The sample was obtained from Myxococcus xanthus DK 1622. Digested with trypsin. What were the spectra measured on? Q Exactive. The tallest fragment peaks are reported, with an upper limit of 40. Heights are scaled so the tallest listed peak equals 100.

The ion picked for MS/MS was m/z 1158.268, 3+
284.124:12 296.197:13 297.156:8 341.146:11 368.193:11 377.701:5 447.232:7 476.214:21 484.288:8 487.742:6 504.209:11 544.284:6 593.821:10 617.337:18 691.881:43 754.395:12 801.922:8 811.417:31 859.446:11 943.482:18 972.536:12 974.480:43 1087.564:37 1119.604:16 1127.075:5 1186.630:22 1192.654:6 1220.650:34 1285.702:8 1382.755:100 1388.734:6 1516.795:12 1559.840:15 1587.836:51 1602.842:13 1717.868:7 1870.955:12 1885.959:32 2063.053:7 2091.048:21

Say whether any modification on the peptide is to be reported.
No modifications to list.

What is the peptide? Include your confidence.
IDRVPFMLFTPAGAAPADGYPVVIYGHGLTGNR
Estimated confidence: 0.99

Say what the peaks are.
y13 (1382.755), b15 (1587.836), y9 (974.480), y13^2+ (691.881), y10 (1087.564), b10 (1220.650), y18 (1885.959), y8 (811.417), y11 (1186.630), b20 (2091.048), y18^2+ (943.482), y6 (617.337), b9 (1119.604), a15 (1559.840), PVV internal (296.197), y15 (1602.842), b14 (1516.795), y7 (754.395), PAD internal (284.124), b8 (972.536), b18 (1870.955), b3-NH3 (368.193), PADG internal (341.146), PADGY internal (504.209), b7 (859.446), y11^2+ (593.821), PAGA internal (297.156), y12 (1285.702), b4 (484.288), y15^2+ (801.922), y16 (1717.868), a20 (2063.053), y4 (447.232), b12 (1388.734), a10 (1192.654), y9^2+ (487.742), y10^2+ (544.284), y23^2+ (1127.075), y7^2+ (377.701)

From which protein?
Lipoprotein (MXAN_7039, Q1CWS1), residues 591 to 623.